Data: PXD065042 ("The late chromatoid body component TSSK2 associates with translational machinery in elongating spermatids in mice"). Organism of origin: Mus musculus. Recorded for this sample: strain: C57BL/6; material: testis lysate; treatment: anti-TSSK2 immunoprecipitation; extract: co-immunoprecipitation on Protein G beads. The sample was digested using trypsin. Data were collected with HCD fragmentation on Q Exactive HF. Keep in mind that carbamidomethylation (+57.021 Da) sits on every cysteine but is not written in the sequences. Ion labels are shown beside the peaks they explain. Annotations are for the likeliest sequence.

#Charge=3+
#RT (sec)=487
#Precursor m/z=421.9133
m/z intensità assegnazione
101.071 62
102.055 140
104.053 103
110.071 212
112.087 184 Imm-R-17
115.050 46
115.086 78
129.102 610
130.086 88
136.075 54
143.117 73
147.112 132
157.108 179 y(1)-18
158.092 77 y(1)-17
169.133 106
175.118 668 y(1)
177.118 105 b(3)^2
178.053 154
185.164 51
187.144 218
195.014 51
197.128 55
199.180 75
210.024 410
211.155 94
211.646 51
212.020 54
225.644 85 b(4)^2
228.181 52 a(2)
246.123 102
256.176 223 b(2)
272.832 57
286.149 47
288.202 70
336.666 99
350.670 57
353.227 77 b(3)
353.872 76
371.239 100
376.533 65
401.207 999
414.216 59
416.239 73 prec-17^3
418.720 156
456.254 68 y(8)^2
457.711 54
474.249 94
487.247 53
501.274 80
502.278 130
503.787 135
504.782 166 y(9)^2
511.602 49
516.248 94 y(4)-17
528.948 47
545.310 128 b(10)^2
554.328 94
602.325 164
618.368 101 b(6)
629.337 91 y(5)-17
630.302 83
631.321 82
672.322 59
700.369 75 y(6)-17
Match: RVPPPALSRDR (confidence 0.99)
Modified residues: none | Intensity explained: 29% | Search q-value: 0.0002 | Neutral mass: 1262.718 Da